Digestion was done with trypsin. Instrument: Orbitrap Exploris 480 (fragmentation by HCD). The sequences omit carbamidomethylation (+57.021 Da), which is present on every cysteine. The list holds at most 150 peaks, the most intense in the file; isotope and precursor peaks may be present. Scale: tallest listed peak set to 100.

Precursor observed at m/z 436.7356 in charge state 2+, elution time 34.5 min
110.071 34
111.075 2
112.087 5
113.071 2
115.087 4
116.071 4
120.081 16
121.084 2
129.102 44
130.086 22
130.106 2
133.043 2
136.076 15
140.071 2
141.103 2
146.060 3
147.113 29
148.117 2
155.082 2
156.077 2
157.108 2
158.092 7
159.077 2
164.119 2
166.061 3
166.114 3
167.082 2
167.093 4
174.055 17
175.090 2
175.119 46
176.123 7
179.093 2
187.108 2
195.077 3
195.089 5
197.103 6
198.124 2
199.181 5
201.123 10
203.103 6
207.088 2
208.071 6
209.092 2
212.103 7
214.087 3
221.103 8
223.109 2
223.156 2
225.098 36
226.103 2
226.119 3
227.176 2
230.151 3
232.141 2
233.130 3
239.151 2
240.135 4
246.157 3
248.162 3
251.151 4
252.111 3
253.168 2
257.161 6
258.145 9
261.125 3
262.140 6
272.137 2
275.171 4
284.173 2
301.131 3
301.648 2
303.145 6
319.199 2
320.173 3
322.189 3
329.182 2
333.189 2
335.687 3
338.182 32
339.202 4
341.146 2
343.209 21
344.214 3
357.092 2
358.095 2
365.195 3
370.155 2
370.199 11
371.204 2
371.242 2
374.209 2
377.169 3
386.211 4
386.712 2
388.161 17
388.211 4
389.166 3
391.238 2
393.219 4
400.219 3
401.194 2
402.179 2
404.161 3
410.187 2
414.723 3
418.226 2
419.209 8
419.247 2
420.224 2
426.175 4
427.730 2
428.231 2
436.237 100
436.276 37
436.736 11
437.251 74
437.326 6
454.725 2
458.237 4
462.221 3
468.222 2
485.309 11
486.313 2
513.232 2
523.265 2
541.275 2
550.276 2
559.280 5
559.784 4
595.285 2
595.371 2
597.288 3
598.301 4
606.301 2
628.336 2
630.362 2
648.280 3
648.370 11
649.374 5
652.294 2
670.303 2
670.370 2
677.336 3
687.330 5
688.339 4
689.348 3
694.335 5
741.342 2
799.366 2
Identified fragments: [(110.071, "imm. H"), (111.075, "imm. H 13C"), (129.102, "y(1)-H2O"), (130.086, "y(1)-NH3"), (130.106, "y(1)-H2O 13C"), (136.076, "imm. Y"), (147.113, "y(1)"), (148.117, "y(1) 13C"), (197.103, "a(2)"), (207.088, "b(2)-H2O"), (225.098, "b(2)"), (226.103, "b(2) 13C"), (257.161, "y(2)-H2O"), (258.145, "y(2)-NH3"), (275.171, "y(2)"), (339.202, "internal PLQ"), (370.155, "b(3)-H2O"), (374.209, "internal YPL"), (388.161, "b(3)"), (389.166, "b(3) 13C"), (393.219, "y(6)++"), (427.730, "p-H2O++"), (428.231, "p-H2O++ 13C"), (436.736, "p++"), (485.309, "y(4)"), (486.313, "y(4) 13C"), (598.301, "b(5)"), (648.370, "y(5)"), (649.374, "y(5) 13C")]
Proposed peptide: SHYPLQK, very high, 98%
Molecular formula: C40H61N11O11
Mass error: +1.7 ppm
Share of listed intensity explained: 30%